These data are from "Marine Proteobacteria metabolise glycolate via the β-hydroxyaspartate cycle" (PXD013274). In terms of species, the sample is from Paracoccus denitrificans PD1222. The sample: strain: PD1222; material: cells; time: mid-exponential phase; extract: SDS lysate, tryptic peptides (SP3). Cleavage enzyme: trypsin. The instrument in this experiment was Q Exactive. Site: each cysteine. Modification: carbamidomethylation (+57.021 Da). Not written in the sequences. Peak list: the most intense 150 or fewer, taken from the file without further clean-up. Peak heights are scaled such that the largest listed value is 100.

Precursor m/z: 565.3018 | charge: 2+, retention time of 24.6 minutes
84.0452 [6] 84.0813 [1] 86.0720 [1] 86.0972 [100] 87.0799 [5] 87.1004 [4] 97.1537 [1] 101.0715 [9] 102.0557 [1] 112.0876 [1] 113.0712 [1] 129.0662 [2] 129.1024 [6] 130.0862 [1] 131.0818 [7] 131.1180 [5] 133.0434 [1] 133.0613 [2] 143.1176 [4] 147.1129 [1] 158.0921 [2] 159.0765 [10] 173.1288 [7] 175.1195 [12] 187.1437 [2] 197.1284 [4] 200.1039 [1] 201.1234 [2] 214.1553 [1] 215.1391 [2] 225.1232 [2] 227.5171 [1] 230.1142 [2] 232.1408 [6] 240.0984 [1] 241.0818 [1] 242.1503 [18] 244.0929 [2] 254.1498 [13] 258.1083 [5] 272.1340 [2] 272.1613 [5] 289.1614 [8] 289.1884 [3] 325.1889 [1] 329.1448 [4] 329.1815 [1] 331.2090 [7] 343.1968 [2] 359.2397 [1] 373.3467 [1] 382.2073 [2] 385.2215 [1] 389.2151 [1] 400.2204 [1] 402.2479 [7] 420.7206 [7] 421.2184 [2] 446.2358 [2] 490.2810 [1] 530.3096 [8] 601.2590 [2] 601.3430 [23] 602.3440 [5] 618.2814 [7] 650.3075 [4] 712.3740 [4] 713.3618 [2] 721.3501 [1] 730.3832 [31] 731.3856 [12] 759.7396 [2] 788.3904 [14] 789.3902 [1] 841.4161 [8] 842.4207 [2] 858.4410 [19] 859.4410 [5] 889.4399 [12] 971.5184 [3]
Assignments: y1 at 175.1195; y2 at 289.1614; y3 at 402.2479; y4 at 530.3096; y5 at 601.3430; y6 at 730.3832; y7 at 858.4410; y8 at 971.5184; b2 at 159.0765; b3 at 272.1613; b4 at 400.2204; y1-NH3 at 158.0921; y2-NH3 at 272.1340; y3-NH3 at 385.2215; y6-H2O at 712.3740; y6-NH3 at 713.3618; y7-NH3 at 841.4161; y7-H2O++ at 420.7206; b3-H2O at 254.1498; b4-H2O at 382.2073; a2 at 131.0818; int. SL-CO at 173.1288; int. AQ at 200.1039; int. SL at 201.1234; int. QE-CO at 230.1142; int. QE-H2O at 240.0984; int. QE at 258.1083; int. QEA at 329.1448; int. SLQ at 329.1815; E-H2O immonium at 84.0452; L/I immonium at 86.0972; Q immonium at 101.0715; E immonium at 102.0557; R-NH3 immonium at 112.0876; L/I immonium iso1 at 87.1004; y7-H2O++ iso1 at 421.2184; y5 iso1 at 602.3440; y6 iso1 at 731.3856; y7-NH3 iso1 at 842.4207; y7 iso1 at 859.4410
Peptide: ASLQEAQLNR [0.99]
PTMs: none
Elemental formula: C46H80N16O17
Precursor error: +0.3 ppm
Explained intensity: 72%
Protein match: Efflux transporter, RND family, MFP subunit (Pden_2941, A1B681)
Position in protein: 156-165
Protein's organism: Paracoccus denitrificans
Neutral mass: 1128.589 Da
Further peaks fit a co-eluting peptide: AGLTGLNDNQK (2+), giving b2 at 129.0662; y1 at 147.1129; b3 at 242.1503; b4 at 343.1968; y3 at 389.2151; y5 at 618.2814; y7 at 788.3904; y8 at 889.4399